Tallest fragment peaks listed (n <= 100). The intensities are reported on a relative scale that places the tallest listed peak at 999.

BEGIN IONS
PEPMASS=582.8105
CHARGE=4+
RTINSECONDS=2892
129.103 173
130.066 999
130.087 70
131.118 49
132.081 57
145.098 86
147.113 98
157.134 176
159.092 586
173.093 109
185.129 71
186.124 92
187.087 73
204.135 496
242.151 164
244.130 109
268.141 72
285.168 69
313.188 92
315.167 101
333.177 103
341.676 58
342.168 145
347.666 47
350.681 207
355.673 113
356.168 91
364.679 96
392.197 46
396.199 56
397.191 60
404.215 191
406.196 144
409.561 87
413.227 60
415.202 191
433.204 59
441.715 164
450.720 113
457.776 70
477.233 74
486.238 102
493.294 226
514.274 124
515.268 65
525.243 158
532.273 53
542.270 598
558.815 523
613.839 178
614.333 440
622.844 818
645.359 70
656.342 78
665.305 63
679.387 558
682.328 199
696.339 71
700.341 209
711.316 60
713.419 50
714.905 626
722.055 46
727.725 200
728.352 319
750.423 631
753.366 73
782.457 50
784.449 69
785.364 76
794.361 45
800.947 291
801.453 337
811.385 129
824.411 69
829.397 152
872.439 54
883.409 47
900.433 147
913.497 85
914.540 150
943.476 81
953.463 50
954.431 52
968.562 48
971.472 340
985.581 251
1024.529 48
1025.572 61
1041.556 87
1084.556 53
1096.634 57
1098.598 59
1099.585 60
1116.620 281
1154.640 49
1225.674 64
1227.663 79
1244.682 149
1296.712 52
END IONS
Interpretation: QRQEWTAAIQMAIRLQAEGK
How sure: almost certain, 99%
Modified residues: none; Molecular formula: C100H166N32O30S; Calculated mass: 2327.2168 Da; Mass error: -1.7 ppm; Share of listed intensity explained: 76%; Source protein: Differentially expressed in FDCP 6 homolog (DEF6, Q9H4E7); Protein's organism: Homo sapiens; Stretches of unproven order: Q1-R2
Identified fragments:
622.844: y11^2
750.423: y14^2
714.905: y13^2
542.270: b4
159.092: imm(W)
679.387: y12^2
558.815: y10^2
204.135: y2
614.333: y11-NH3^2
971.472: b8
801.453: y7
728.352: b5
800.947: y15^2
1116.620: y10
985.581: y9
493.294: y9^2
404.215: y4
415.202: b6^2
613.839: y11-H2O^2
157.134: internal AI-CO
129.103: y1-H2O
441.715: b7-H2O^2
242.151: internal IQ
525.243: b4-NH3
829.397: b6
914.540: y8
1244.682: y11
900.433: b7
406.196: b6-H2O^2
811.385: b6-H2O
514.274: a4
450.720: b7^2
355.673: b5-H2O^2
173.093: internal TA
244.130: internal TAA
333.177: y3
486.238: b8^2
315.167: y3-H2O
147.113: y1
364.679: b5^2
313.188: internal AIQ
186.124: y2-H2O
356.168: b5-NH3^2
145.098: internal TA-CO
943.476: a8
1227.663: y11-NH3
477.233: b8-H2O^2
268.141: b2-NH3
185.129: internal AI
645.359: y6
130.087: y1-NH3
457.776: y8^2
285.168: b2
413.227: b3
711.316: b5-NH3
396.199: b3-NH3
872.439: a7
1084.556: b9
532.273: y5
953.463: b8-H2O
968.562: y9-NH3
883.409: b7-NH3

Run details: The sample comes from Homo sapiens. Enzymatic digestion was performed using trypsin. Note that fragmentation was by HCD.